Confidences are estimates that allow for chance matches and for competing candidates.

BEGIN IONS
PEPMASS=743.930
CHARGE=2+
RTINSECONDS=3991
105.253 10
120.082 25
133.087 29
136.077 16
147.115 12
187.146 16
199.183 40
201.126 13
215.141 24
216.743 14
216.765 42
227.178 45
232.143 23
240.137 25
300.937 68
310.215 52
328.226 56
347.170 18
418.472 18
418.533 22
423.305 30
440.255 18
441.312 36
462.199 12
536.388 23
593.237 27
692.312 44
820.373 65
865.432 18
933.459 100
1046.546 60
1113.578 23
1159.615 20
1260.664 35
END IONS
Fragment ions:
y2 +GR	232.14
y3 +D	347.17
y4 +D	462.20
y5 +M	593.24
y6 +V	692.31
y7 +Q	820.37
y8 +L	933.46
y9 +L	1046.55
y10 +L	1159.62
y11 +T	1260.66
b2 +IL	227.18
b3 +T	328.23
b4 +L	441.31
b3-H2O	310.22
b4-H2O	423.31
b5-H2O	536.39
a2	199.18
internal LT-CO	187.15
internal LT	215.14
Top hit: ILTLLLQVMDDGR (almost certain, 99%)
Molecular formula: C65H115N17O20S; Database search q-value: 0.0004; Peptide ends: one end was not made by the enzyme; Residues whose order the peaks leave open: G12-R13

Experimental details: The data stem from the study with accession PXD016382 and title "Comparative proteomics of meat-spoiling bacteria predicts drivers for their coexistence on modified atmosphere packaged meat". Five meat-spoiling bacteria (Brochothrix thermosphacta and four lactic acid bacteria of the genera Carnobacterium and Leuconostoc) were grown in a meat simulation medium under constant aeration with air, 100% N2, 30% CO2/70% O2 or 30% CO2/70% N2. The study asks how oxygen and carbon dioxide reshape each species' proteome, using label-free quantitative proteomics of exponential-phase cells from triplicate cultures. Sample details: material: bacterial cells; medium: meat simulation medium; time: exponential growth phase. The proteins underwent trypsin digestion. How were the spectra acquired? On Q Exactive HF-X, using HCD.